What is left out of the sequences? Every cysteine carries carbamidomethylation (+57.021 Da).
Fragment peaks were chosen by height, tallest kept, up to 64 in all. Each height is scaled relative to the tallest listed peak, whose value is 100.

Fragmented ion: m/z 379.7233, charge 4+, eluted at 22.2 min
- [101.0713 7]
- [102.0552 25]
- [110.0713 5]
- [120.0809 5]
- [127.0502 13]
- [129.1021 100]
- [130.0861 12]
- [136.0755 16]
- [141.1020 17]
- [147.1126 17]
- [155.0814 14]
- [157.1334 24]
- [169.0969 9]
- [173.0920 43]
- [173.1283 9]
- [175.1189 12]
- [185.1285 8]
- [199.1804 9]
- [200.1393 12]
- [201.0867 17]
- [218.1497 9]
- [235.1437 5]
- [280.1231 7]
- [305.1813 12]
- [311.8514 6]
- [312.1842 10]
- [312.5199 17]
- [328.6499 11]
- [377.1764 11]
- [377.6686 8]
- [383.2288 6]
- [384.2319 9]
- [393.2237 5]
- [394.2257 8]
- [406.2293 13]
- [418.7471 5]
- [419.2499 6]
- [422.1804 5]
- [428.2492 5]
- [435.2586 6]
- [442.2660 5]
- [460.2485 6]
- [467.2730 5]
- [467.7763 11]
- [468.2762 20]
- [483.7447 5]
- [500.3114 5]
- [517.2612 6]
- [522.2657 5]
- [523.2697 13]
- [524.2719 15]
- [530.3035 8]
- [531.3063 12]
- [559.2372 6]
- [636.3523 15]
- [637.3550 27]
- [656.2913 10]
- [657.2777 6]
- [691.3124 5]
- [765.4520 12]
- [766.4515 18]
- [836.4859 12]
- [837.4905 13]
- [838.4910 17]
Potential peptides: {"ALKEAVKEIQTSAK": "90%"}
Mods: none | Formula: C66H118N18O22 | Calculated mass: 1514.8668 Da | Precursor error: -1.8 ppm | Matched intensity: 32% | Bonds covered: 7 of 13 | Measured neutral mass: 1514.864 Da | Order not fixed by the main ion series: A1-L2, K3-E4, A5-E8, I9-Q10
Fragment matches:
- [101.0713 7] <imm. Q>
- [102.0552 25] <imm. E>
- [110.0713 5] <?>
- [120.0809 5] <?>
- [127.0502 13] <?>
- [129.1021 100] <y1-H2O>
- [130.0861 12] <y1-NH3>
- [136.0755 16] <?>
- [141.1020 17] <?>
- [147.1126 17] <y1>
- [155.0814 14] <?>
- [157.1334 24] <a2>
- [169.0969 9] <?>
- [173.0920 43] <?>
- [173.1283 9] <?>
- [175.1189 12] <?>
- [185.1285 8] <b2>
- [199.1804 9] <?>
- [200.1393 12] <y2-H2O>
- [201.0867 17] <?>
- [218.1497 9] <y2>
- [235.1437 5] <?>
- [280.1231 7] <?>
- [305.1813 12] <y3>
- [311.8514 6] <?>
- [312.1842 10] <?>
- [312.5199 17] <?>
- [328.6499 11] <?>
- [377.1764 11] <?>
- [377.6686 8] <?>
- [383.2288 6] <?>
- [384.2319 9] <?>
- [393.2237 5] <?>
- [394.2257 8] <?>
- [406.2293 13] <y4>
- [418.7471 5] <?>
- [419.2499 6] <?>
- [422.1804 5] <?>
- [428.2492 5] <?>
- [435.2586 6] <b8 2+>
- [442.2660 5] <b4>
- [460.2485 6] <?>
- [467.2730 5] <?>
- [467.7763 11] <?>
- [468.2762 20] <?>
- [483.7447 5] <?>
- [500.3114 5] <?>
- [517.2612 6] <y5-NH3>
- [522.2657 5] <?>
- [523.2697 13] <?>
- [524.2719 15] <?>
- [530.3035 8] <?>
- [531.3063 12] <?>
- [559.2372 6] <?>
- [636.3523 15] <?>
- [637.3550 27] <?>
- [656.2913 10] <?>
- [657.2777 6] <?>
- [691.3124 5] <?>
- [765.4520 12] <?>
- [766.4515 18] <?>
- [836.4859 12] <?>
- [837.4905 13] <?>
- [838.4910 17] <?>

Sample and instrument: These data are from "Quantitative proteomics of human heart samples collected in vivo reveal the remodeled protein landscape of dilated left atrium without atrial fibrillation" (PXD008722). Sample origin: Homo sapiens. Conditions of this sample: material: right atrium biopsy; clinical group: mitral valve regurgitation; fraction: 2. Protein digestion was performed with trypsin. Measured on Q Exactive (HCD).